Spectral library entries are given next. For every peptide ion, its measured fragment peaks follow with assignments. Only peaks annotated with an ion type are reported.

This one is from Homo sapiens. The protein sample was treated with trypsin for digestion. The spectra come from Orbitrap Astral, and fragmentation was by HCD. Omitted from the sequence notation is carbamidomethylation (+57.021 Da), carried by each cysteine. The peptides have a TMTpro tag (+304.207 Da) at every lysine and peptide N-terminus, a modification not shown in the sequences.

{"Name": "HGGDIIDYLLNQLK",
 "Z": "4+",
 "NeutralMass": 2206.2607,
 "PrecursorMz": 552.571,
 "msms": [[136.075, 27, "imm(Y)"], [221.638, 11, "b1++"], [243.107, 12, "int NQ"], [279.096, 5, "int DY"], [336.174, 36, "b4++"], [343.158, 6, "int GGDI"], [392.716, 49, "b5++"], [449.256, 20, "b6++"], [451.323, 60, "y1"], [497.774, 9, "b7-H2O++"], [506.771, 100, "b7++"], [564.405, 17, "y2"], [588.303, 19, "b8++"], [784.431, 7, "b5"], [789.488, 10, "y4-NH3"], [806.510, 8, "y4"], [1175.599, 6, "b8"]]}
Assignment confidence: 99%